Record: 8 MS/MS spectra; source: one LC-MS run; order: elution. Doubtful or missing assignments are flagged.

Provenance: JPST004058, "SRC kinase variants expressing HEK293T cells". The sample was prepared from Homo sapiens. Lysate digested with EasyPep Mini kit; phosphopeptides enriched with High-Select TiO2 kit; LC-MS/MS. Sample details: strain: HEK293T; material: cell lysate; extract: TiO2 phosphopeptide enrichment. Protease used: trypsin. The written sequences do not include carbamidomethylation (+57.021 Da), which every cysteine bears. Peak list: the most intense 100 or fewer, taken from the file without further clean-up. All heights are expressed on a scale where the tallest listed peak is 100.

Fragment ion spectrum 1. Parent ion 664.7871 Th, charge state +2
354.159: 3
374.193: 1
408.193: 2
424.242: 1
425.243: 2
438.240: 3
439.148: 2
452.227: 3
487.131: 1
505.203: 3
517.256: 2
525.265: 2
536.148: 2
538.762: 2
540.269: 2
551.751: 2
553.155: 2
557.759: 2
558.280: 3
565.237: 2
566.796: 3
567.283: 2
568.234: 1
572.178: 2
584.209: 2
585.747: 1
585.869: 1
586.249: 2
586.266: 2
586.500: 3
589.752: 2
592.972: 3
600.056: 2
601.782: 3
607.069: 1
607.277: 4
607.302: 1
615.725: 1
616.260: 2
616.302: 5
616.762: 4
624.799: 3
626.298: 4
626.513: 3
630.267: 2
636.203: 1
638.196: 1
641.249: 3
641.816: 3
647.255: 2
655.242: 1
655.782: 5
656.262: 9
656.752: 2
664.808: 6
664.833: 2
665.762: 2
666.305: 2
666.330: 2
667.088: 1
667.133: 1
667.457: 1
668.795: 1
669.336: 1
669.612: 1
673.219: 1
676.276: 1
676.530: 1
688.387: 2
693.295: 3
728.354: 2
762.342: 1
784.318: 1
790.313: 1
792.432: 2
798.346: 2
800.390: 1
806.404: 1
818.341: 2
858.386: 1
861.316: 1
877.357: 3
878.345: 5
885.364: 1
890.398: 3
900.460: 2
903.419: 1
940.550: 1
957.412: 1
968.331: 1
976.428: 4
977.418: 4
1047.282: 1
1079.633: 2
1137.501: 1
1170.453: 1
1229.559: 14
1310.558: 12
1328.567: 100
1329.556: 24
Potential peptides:
1) GTGHVSSGY(+79.97)VER: probable
Molecular formula: C52H82N17O22P
Theoretical neutral mass: 1327.5558 Da
Mass error: +2.9 ppm
Order not shown by the fragments: G1-T2, G3-H4, G8-R12
Fragment matches: [(1328.567, "p"), (656.262, "p-NH3++"), (655.782, "p-H2O++"), (626.298, "b_7"), (976.428, "y_8"), (452.227, "b_5"), (877.357, "y_7"), (790.313, "y_6"), (585.747, "y_10++")]

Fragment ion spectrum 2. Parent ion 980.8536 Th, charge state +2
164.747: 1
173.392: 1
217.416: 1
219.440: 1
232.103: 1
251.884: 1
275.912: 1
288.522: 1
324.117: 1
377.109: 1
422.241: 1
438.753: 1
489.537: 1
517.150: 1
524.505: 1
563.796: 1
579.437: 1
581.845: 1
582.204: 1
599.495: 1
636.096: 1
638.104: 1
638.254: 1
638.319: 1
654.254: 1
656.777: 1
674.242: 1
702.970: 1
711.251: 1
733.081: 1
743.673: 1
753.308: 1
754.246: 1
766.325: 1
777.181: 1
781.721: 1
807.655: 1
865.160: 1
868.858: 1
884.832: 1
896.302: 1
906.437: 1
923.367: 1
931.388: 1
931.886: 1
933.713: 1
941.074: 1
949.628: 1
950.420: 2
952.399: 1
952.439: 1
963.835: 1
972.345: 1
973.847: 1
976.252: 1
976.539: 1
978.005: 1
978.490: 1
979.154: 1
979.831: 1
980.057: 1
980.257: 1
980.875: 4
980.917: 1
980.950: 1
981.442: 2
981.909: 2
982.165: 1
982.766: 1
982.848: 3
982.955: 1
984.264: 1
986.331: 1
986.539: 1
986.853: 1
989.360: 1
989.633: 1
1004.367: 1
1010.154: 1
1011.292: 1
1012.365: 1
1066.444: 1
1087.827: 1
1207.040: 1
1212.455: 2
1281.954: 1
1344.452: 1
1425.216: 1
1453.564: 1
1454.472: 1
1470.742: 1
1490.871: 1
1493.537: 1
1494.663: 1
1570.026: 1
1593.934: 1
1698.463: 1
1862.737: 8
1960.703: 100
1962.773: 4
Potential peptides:
1) GRS(+79.97)SNAY(+79.97)DPSQMCAEK: outside chance
2) GRSS(+79.97)NAY(+79.97)DPSQMCAEK: outside chance
Positional isomers that this scan does not fully resolve.
Fragment matches (first sequence): [(1960.703, "p"), (950.420, "y_8"), (582.204, "b_5"), (766.325, "y_6"), (1493.537, "y_12"), (972.345, "p-NH3++"), (1011.292, "b_8"), (1454.472, "b_12"), (638.254, "y_5")]

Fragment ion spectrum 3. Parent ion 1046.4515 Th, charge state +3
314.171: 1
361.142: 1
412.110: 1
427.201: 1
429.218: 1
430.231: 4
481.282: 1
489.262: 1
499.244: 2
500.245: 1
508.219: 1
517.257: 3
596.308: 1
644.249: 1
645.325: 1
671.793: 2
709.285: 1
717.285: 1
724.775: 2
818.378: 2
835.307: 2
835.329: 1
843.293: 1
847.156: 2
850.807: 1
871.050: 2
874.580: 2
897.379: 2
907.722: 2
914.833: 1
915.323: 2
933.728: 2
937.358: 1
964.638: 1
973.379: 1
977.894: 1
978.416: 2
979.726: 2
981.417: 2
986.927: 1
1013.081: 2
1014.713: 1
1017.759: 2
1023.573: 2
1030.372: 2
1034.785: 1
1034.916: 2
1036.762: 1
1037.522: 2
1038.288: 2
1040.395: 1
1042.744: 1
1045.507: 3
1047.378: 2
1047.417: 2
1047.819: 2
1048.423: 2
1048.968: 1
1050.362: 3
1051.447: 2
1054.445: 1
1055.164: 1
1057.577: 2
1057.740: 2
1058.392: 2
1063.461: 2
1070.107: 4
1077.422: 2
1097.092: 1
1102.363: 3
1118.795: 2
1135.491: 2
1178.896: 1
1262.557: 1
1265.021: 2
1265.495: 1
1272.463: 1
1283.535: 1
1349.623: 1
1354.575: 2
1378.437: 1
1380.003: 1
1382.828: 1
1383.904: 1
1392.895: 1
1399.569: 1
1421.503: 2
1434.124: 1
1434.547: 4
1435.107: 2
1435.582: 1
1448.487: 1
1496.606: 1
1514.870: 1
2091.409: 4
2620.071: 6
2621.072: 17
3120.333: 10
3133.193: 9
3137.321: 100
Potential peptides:
1) SLAASSPPPCSQPSQCPEEKPQESS(+79.97)PM(+15.99)K: uncertain
2) SLAASSPPPCSQPSQCPEEKPQES(+79.97)SPM(+15.99)K: outside chance
Positional isomers that this scan does not fully resolve.
Fragment matches (first sequence): [(3137.321, "p"), (2621.072, "y_22"), (430.231, "b_5"), (517.257, "b_6"), (1354.575, "y_23++"), (499.244, "b_6-H2O"), (1349.623, "b_14-H2O"), (977.894, "y_16++"), (596.308, "b_7-H2O"), (500.245, "b_6-H2O isotope")]

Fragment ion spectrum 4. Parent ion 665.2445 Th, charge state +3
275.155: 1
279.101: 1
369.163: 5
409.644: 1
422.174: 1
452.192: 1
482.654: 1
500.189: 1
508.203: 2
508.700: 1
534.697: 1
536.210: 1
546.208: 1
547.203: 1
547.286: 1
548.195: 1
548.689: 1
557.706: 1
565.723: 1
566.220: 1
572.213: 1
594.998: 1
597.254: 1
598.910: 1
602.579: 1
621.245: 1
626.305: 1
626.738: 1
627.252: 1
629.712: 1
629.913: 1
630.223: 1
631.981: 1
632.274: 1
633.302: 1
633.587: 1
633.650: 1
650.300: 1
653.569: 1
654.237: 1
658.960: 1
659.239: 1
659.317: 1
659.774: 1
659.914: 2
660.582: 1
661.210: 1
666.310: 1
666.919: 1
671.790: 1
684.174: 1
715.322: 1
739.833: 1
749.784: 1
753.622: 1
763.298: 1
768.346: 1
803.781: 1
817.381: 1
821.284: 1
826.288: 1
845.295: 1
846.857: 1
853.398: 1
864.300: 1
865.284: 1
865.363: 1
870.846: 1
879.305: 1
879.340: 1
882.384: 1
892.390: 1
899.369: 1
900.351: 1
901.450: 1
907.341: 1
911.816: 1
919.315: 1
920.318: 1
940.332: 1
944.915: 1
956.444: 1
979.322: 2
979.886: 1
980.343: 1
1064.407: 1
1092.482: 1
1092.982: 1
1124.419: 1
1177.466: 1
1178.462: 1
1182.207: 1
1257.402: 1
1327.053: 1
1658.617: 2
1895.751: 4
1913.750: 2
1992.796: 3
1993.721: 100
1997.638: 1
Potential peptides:
1) GYDRY(+79.97)EDYDYRY(+79.97)R: outside chance
2) GYDRY(+79.97)EDYDY(+79.97)RYR: outside chance
3) GY(+79.97)DRYEDYDYRY(+79.97)R: outside chance
4) GY(+79.97)DRYEDYDY(+79.97)RYR: outside chance
Positional isomers that this scan does not fully resolve.
Fragment matches (first sequence): [(1993.721, "p"), (369.163, "y_4++"), (979.322, "b_7"), (508.203, "y_6++"), (1658.617, "y_10"), (659.239, "p-H2O+++"), (1257.402, "b_9"), (621.245, "y_8-H2O++"), (565.723, "y_7++"), (508.700, "y_6++ isotope"), (821.284, "y_10-NH3++"), (864.300, "b_6")]

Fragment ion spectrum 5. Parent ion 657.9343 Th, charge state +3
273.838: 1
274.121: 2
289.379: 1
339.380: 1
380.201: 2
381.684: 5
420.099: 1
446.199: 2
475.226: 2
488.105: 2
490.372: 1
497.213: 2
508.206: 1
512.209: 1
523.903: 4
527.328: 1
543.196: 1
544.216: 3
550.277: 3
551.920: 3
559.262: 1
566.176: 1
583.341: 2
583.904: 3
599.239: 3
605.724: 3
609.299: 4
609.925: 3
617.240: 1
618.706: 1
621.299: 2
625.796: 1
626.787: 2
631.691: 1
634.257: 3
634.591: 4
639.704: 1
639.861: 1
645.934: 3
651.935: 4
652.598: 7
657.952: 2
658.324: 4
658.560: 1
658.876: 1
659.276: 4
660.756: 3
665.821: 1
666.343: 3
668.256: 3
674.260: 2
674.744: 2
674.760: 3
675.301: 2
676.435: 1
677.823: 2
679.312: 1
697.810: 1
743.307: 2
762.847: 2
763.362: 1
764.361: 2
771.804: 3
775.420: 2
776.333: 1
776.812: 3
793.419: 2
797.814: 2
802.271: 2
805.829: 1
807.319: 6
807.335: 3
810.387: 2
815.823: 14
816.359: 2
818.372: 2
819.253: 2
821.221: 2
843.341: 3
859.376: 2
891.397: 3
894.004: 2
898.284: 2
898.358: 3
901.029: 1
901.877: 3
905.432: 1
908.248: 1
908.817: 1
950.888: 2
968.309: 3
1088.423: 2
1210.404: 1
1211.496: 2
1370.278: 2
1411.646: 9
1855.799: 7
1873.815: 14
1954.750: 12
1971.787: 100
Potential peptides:
1) ASENGHY(+79.97)ELEHLST(+79.97)PK: uncertain
2) ASENGHY(+79.97)ELEHLS(+79.97)TPK: outside chance
Positional isomers that this scan does not fully resolve.
Fragment matches (first sequence): [(1971.787, "p"), (815.823, "b_14-H3PO4++"), (381.684, "y_6++"), (634.591, "y_15+++ isotope"), (651.935, "p-H2O+++"), (634.257, "y_15+++"), (968.309, "b_8"), (776.812, "y_12-H2O++"), (898.358, "y_14-H2O++"), (901.877, "y_15-H3PO4++"), (891.397, "y_7"), (674.760, "b_11++ isotope"), (605.724, "b_10++"), (950.888, "y_15++"), (674.260, "b_11++"), (793.419, "y_7-H3PO4"), (446.199, "y_7++"), (527.328, "y_5-H3PO4"), (512.209, "y_4")]

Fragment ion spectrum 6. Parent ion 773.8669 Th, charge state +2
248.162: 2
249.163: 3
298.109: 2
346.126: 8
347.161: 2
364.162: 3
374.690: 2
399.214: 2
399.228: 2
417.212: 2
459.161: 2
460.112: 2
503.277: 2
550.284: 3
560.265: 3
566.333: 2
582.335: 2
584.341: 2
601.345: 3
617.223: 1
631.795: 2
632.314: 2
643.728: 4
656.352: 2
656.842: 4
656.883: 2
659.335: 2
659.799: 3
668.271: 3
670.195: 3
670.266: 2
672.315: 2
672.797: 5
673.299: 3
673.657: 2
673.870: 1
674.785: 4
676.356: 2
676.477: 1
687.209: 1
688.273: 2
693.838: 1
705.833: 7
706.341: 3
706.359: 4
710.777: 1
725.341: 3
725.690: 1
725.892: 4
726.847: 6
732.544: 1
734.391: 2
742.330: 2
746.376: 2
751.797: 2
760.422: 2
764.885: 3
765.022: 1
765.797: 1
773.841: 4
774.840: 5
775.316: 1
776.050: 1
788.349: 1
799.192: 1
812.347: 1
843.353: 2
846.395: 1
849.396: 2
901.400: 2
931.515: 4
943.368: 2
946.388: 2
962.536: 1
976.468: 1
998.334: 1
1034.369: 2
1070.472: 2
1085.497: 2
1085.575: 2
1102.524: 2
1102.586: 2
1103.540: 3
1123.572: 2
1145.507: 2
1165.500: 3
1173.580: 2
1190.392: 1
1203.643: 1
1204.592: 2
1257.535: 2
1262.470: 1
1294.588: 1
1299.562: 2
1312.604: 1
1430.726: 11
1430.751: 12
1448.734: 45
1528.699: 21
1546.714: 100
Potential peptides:
1) HPELNIS(+79.97)EEGITK: probable
Molecular formula: C63H104N17O26P
Theoretical neutral mass: 1545.7076 Da
Mass error: +7.5 ppm
Order not shown by the fragments: H1-P2, N5-I6, E8-I11, T12-K13
Fragment matches: [(1546.714, "p"), (364.162, "b_3"), (659.335, "y_6-NH3"), (843.353, "y_7"), (676.356, "y_6"), (656.352, "y_12-H3PO4++"), (248.162, "y_2"), (1085.575, "y_10-H3PO4"), (1299.562, "b_11"), (1070.472, "y_9"), (1312.604, "y_11"), (1294.588, "y_11-H2O")]

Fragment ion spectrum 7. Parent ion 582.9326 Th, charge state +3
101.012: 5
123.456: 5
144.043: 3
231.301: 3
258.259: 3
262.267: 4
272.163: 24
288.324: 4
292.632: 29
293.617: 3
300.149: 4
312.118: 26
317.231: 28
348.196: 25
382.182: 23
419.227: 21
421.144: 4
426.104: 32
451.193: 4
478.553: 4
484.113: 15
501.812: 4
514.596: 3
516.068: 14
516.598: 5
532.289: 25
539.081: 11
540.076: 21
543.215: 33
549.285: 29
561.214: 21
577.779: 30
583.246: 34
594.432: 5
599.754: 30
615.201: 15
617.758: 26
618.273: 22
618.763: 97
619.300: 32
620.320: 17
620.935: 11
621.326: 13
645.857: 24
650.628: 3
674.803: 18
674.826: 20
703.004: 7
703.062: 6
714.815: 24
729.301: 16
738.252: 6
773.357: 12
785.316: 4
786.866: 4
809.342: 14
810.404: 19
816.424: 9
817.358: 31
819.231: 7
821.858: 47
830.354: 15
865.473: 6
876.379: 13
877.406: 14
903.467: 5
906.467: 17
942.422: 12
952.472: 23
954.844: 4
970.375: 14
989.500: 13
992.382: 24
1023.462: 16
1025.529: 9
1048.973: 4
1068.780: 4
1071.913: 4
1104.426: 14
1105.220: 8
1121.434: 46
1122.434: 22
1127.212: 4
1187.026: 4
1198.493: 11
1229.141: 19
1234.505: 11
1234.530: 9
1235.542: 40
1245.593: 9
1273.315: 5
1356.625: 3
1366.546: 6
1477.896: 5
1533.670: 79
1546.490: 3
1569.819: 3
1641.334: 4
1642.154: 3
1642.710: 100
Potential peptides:
1) NVDAILEEY(+79.97)ANCKK: probable
Molecular formula: C71H116N19O28PS
Theoretical neutral mass: 1745.7696 Da
Mass error: +3.7 ppm
Order not shown by the fragments: N1-V2, D3-I5, E8-Y9, N11-K14
Fragment matches: [(1533.670, "y_12"), (1121.434, "y_8"), (549.285, "y_4"), (312.118, "b_3-NH3"), (617.758, "y_9++"), (992.382, "y_7"), (1122.434, "y_8 isotope"), (561.214, "y_8++"), (620.320, "y_5"), (1104.426, "y_8-NH3"), (621.326, "y_5 isotope"), (1234.505, "y_9"), (1198.493, "b_10")]

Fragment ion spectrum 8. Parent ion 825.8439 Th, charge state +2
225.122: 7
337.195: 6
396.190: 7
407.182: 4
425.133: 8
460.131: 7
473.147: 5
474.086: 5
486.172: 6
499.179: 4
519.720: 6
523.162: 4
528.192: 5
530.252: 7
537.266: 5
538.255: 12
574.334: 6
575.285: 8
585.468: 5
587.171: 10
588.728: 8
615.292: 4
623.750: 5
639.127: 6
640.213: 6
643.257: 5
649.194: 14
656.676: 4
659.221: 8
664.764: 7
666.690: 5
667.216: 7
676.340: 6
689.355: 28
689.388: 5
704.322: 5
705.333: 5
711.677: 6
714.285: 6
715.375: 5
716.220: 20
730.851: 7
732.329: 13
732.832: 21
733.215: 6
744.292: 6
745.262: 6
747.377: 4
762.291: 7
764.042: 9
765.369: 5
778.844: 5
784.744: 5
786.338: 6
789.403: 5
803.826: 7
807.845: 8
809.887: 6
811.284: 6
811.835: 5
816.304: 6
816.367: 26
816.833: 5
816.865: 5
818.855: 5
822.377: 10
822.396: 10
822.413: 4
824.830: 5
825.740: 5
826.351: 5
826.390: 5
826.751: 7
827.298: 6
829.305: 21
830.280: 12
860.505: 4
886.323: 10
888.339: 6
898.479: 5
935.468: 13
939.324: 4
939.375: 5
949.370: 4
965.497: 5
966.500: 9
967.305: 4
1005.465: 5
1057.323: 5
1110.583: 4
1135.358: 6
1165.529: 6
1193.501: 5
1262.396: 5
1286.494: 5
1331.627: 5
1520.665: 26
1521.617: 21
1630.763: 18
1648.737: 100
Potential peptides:
1) (+42.01)-SLY(+79.97)DDLGVETSDSK: probable
Molecular formula: C66H104N15O32P
Theoretical neutral mass: 1649.6709 Da
Mass error: +1.4 ppm
Order not shown by the fragments: L2-Y3, V8-K14
Fragment matches: [(1521.617, "y_13"), (829.305, "b_6"), (716.220, "b_5"), (935.468, "y_9"), (886.323, "b_7"), (822.377, "y_8"), (225.122, "b_2-H2O"), (486.172, "b_3"), (811.284, "b_6-H2O"), (1165.529, "y_11"), (816.833, "p-H2O++"), (765.369, "y_7")]